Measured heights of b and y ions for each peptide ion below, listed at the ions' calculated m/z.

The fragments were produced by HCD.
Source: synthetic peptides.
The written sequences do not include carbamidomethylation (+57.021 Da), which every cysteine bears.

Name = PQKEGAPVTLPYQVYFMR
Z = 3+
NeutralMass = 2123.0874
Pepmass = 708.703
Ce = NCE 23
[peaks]
- [175.119] 3 (y1)
- [226.119] 4 (b2)
- [306.159] 1 (y2)
- [354.214] 3 (b3)
- [354.687] 1 (b7 2+)
- [404.222] 13 (b8 2+)
- [453.228] 6 (y3)
- [454.745] 21 (b9 2+)
- [511.287] 66 (b10 2+)
- [552.271] 99 (y8 2+)
- [559.814] 4 (b11 2+)
- [608.813] 18 (y9 2+)
- [611.315] 11 (b6)
- [616.291] 14 (y4)
- [641.346] 3 (b12 2+)
- [659.337] 1 (y10 2+)
- [705.375] 6 (b13 2+)
- [708.367] 100 (b7)
- [708.871] 59 (y11 2+)
- [715.360] 11 (y5)
- [754.909] 6 (b14 2+)
- [757.397] 4 (y12 2+)
- [807.436] 11 (b8)
- [843.418] 13 (y6)
- [908.484] 11 (b9)
- [1006.482] 11 (y7)
- [1021.568] 39 (b10)
- [1103.534] 97 (y8)
- [1216.618] 4 (y9)
- [1317.666] 6 (y10)

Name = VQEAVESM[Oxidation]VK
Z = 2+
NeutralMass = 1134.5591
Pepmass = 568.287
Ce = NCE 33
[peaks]
- [147.113] 32 (y1)
- [228.134] 88 (b2)
- [246.181] 11 (y2)
- [357.177] 20 (b3)
- [428.214] 9 (b4)
- [480.249] 33 (y4)
- [609.291] 56 (y5)
- [708.360] 37 (y6)
- [779.397] 48 (y7)
- [908.439] 100 (y8)

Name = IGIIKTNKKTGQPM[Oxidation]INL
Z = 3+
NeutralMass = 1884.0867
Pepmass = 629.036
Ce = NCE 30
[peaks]
- [132.102] 57 (y1)
- [171.113] 28 (b2)
- [246.145] 75 (y2)
- [284.197] 57 (b3)
- [359.229] 10 (y3)
- [397.281] 15 (b4)
- [498.832] 10 (b9 2+)
- [525.376] 3 (b5)
- [577.866] 6 (b11 2+)
- [603.317] 21 (y5)
- [626.424] 6 (b6)
- [641.896] 82 (b12 2+)
- [680.866] 5 (y12 2+)
- [690.422] 9 (b13 2+)
- [740.466] 3 (b7)
- [744.914] 7 (y13 2+)
- [763.940] 100 (b14 2+)
- [801.456] 10 (y14 2+)
- [820.482] 61 (b15 2+)
- [868.561] 7 (b8)
- [877.503] 44 (b16 2+)
- [886.509] 24 (y16 2+)
- [1282.784] 8 (b12)

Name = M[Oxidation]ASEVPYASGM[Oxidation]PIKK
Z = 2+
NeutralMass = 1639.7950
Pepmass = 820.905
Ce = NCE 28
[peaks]
- [147.113] 1 (y1)
- [219.080] 17 (b2)
- [275.208] 2 (y2)
- [306.112] 5 (b3)
- [435.154] 25 (b4)
- [485.345] 6 (y4)
- [534.223] 25 (b5)
- [554.297] 8 (y10 2+)
- [603.831] 2 (y11 2+)
- [689.401] 2 (y6)
- [711.869] 4 (y13 2+)
- [776.433] 5 (y7)
- [847.471] 4 (y8)
- [865.376] 1 (b8)
- [1010.534] 3 (y9)
- [1107.587] 100 (y10)
- [1156.465] 1 (b11)
- [1206.655] 9 (y11)
- [1335.698] 3 (y12)
- [1422.730] 4 (y13)

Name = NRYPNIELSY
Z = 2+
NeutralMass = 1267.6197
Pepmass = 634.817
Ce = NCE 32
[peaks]
- [182.081] 35 (y1)
- [269.113] 47 (y2)
- [271.151] 7 (b2)
- [323.159] 5 (b5 2+)
- [379.701] 8 (b6 2+)
- [382.197] 3 (y3)
- [434.215] 9 (b3)
- [444.222] 10 (b7 2+)
- [500.764] 2 (b8 2+)
- [544.280] 2 (b9 2+)
- [645.310] 36 (b5)
- [758.394] 29 (b6)
- [887.437] 100 (b7)
- [1000.521] 27 (b8)
- [1087.553] 9 (b9)

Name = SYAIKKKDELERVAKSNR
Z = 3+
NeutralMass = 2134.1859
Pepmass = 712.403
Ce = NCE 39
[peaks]
- [175.119] 44 (y1)
- [251.103] 100 (b2)
- [289.162] 5 (y2)
- [322.140] 66 (b3)
- [376.194] 8 (y3)
- [415.751] 7 (y7 2+)
- [504.289] 6 (y4)
- [536.815] 11 (y9 2+)
- [575.326] 10 (y5)
- [601.336] 39 (y10 2+)
- [658.849] 17 (y11 2+)
- [674.394] 11 (y6)
- [722.897] 44 (y12 2+)
- [786.944] 64 (y13 2+)
- [830.495] 5 (y7)
- [850.992] 52 (y14 2+)
- [907.534] 11 (y15 2+)
- [934.536] 3 (b8)
- [943.053] 18 (y16 2+)

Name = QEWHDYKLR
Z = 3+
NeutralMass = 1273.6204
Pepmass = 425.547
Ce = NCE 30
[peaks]
- [175.119] 26 (y1)
- [208.653] 4 (y3 2+)
- [258.108] 3 (b2)
- [288.203] 72 (y2)
- [290.184] 100 (y4 2+)
- [347.698] 11 (y5 2+)
- [416.227] 70 (y6 2+)
- [416.298] 60 (y3)
- [509.267] 20 (y7 2+)
- [573.788] 5 (y8 2+)
- [579.361] 36 (y4)
- [694.388] 46 (y5)
- [831.447] 8 (y6)

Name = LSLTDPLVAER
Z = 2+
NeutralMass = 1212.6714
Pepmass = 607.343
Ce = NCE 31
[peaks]
- [175.119] 7 (y1)
- [201.123] 19 (b2)
- [304.162] 2 (y2)
- [314.207] 2 (b3)
- [342.706] 9 (y6 2+)
- [375.199] 11 (y3)
- [400.219] 2 (y7 2+)
- [415.255] 3 (b4)
- [474.267] 6 (y4)
- [530.282] 3 (b5)
- [587.351] 3 (y5)
- [684.404] 100 (y6)
- [799.431] 27 (y7)
- [900.479] 43 (y8)
- [1013.563] 15 (y9)
- [1100.595] 13 (y10)

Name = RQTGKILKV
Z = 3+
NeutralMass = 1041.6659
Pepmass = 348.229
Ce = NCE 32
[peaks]
- [118.086] 51 (y1)
- [246.181] 41 (y2)
- [285.167] 23 (b2)
- [286.169] 13 (b5 2+)
- [342.711] 45 (b6 2+)
- [359.265] 18 (y3)
- [386.215] 21 (b3)
- [399.253] 12 (b7 2+)
- [443.236] 53 (b4)
- [463.301] 7 (b8 2+)
- [571.331] 100 (b5)
- [684.415] 52 (b6)
- [797.499] 16 (b7)

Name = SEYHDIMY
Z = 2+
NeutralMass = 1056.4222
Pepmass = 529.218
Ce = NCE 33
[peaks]
- [182.081] 77 (y1)
- [217.082] 6 (b2)
- [313.122] 9 (y2)
- [316.619] 4 (b5 2+)
- [517.204] 10 (b4)
- [632.231] 100 (b5)
- [745.315] 71 (b6)
- [841.355] 2 (y6)
- [876.356] 14 (b7)

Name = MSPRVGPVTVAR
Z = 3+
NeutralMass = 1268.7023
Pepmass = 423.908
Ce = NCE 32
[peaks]
- [175.119] 13 (y1)
- [219.080] 8 (b2)
- [246.156] 6 (y2)
- [345.224] 7 (y3)
- [446.272] 20 (y4)
- [477.796] 3 (y9 2+)
- [526.322] 100 (y10 2+)
- [545.341] 4 (y5)
- [569.838] 66 (y11 2+)
- [628.324] 6 (b6)
- [642.393] 3 (y6)
- [699.415] 6 (y7)
- [798.483] 6 (y8)

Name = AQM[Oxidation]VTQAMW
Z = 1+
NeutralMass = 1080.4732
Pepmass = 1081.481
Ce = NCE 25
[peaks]
- [200.103] 9 (b2)
- [205.097] 4 (y1)
- [336.138] 6 (y2)
- [347.138] 36 (b3)
- [407.175] 4 (y3)
- [446.207] 31 (b4)
- [535.233] 10 (y4)
- [547.254] 36 (b5)
- [636.281] 12 (y5)
- [675.313] 28 (b6)
- [735.349] 3 (y6)
- [746.350] 100 (b7)
- [877.391] 55 (b8)
- [882.385] 4 (y7)